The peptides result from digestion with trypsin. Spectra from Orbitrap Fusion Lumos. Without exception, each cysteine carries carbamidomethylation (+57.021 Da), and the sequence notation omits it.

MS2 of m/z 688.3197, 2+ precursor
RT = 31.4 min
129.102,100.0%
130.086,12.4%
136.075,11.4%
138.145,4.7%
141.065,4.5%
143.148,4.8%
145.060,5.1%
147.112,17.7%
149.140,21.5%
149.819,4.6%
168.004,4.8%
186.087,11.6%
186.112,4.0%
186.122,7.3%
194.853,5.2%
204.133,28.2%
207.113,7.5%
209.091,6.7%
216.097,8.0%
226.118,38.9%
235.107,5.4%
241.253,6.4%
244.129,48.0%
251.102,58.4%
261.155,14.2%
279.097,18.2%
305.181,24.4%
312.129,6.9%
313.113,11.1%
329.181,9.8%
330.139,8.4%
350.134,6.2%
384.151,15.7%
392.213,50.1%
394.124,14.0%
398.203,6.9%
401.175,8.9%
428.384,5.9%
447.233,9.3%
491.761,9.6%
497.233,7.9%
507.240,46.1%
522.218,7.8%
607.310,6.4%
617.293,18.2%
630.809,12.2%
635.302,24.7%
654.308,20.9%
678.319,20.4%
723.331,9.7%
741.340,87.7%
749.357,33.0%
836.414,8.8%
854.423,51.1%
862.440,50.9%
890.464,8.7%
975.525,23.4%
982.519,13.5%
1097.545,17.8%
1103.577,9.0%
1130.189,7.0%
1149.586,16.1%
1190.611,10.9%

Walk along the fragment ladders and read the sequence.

Converting the precursor at m/z 688.3197 (2+) to neutral mass gives 1374.625 Da.

y ladder as read from the C-terminus, with water plus a proton (19.018) as the base:
y1 147.112: +128.094 = K
y2 204.133: +57.021 = G
y3 305.181: +101.048 = T
y4 392.213: +87.032 = S
y5 507.240: +115.027 = a mass that would fit D
y6 654.308: +147.068 = F
y7 741.340: +87.032 = S
y8 854.423: +113.083 = L/I
y9 982.519: +128.096 = K
y10 1097.545: +115.026 = D
Delta mass, final y ion to intact peptide (MH+): 278.09 = maybe D + Y, or M + M(+15.99); order not shown

b ladder, read from the N-terminal end, beginning with a proton (1.007):
b2 279.097: +278.090 = maybe D + Y, or F + M, or M + M(+15.99); order not shown
b3 394.124: +115.027 = D
b4 522.218: +128.094 = K
b5 635.302: +113.084 = L/I

Reading, N- to C-terminus: <gap 278.090>DKLSF<gap 115.027>STGK (unresolved stretches are given as masses). Any L could be I.

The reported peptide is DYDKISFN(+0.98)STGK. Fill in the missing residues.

278.090: DY, 278.090 by calculation
115.027: N(+0.98), 115.027 by calculation
Total: 1374.630 Da calculated, 1374.625 Da from the precursor.

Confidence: high, 99%
Annotation:
| m/z | ion |
|---|---|
| 147.112 | y1 +K |
| 204.133 | y2 +G |
| 305.181 | y3 +T |
| 392.213 | y4 +S |
| 507.240 | y5 +N(+0.98) |
| 654.308 | y6 +F |
| 741.340 | y7 +S |
| 854.423 | y8 +I |
| 982.519 | y9 +K |
| 491.761 | y9²⁺ |
| 1097.545 | y10 +D |
| 630.809 | y11²⁺ +Y |
| 279.097 | b2 +DY |
| 394.124 | b3 +D |
| 522.218 | b4 +K |
| 635.302 | b5 +I |
| 129.102 | y1-H2O |
| 130.086 | y1-NH3 |
| 186.122 | y2-H2O |
| 723.331 | y7-H2O |
| 836.414 | y8-H2O |
| 617.293 | b5-H2O |
| 251.102 | a2 |
| 607.310 | a5 |
| 207.113 | internal SF-CO |
| 235.107 | internal SF |
| 244.129 | internal DK |
| 350.134 | internal SFN(+0.98) |
| 136.075 | imm. Y |